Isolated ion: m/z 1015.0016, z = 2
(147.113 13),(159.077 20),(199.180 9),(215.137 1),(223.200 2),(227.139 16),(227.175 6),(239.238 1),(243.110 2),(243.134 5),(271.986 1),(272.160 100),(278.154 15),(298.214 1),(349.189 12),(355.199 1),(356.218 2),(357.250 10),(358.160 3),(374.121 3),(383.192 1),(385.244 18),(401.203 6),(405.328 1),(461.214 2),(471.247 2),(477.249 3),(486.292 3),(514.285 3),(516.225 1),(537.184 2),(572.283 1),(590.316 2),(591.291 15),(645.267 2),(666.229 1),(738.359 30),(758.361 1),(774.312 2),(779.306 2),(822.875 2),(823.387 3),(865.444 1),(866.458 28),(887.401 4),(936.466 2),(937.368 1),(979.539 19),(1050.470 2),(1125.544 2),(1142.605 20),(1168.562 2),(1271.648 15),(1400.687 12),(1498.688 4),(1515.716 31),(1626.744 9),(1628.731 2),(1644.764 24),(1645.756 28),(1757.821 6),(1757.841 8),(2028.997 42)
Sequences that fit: {"SALIEDEEYLKFNQAMK": "99%"}
Modified residues: none
Formula: C90H141N21O30S
Monoisotopic mass: 2027.9874 Da
Precursor mass error: +0.6 ppm
Share of listed intensity explained: 90%
Backbone bonds with an ion: 15 of 16
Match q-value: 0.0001
Protein: Uncharacterized protein (NVIE_005330, A0A060HDC1)
Position in protein: 292-308
Taxon: Nitrososphaera viennensis
Observed mass: 2027.989 Da
Matched peaks:
147.113  y1
278.154  y2
349.189  y3
477.249  y4
591.291  y5
738.359  y6
866.458  y7
979.539  y8
1142.605  y9
1271.648  y10
1400.687  y11
1515.716  y12
1644.764  y13
822.875  y13 2+
1757.841  y14
159.077  b2
272.160  b3
385.244  b4
514.285  b5
758.361  b7
887.401  b8
1050.470  b9
1498.688  y12-NH3
1626.744  y13-H2O
357.250  a4
486.292  a5
2028.997  precursor
199.180  internal LI-CO
215.137  internal IE-CO
227.175  internal LI
243.110  internal NQ
243.134  internal IE
298.214  internal ALI
356.218  internal LIE
358.160  internal IED
374.121  internal EDE
461.214  internal FNQA
471.247  internal LIED
537.184  internal DEEY
1645.756  y13 13C

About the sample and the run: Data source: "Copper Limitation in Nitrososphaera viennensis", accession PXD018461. The sample analysed here came from Nitrososphaera viennensis EN76. Biomass filtered, bead-beating lysis, TRIzol protein extraction, methanol/acetone wash, in-solution Lys-C/trypsin digestion, desalting; 0.5 µg peptides on EASY-Spray C18, label-free DDA HCD on Q Exactive Plus. For digestion, trypsin was used. The mass spectrometer used for acquisition was Q Exactive Plus. These are deconvoluted peaks, so an ion of higher charge, the precursor included, can appear at its 1+ m/z.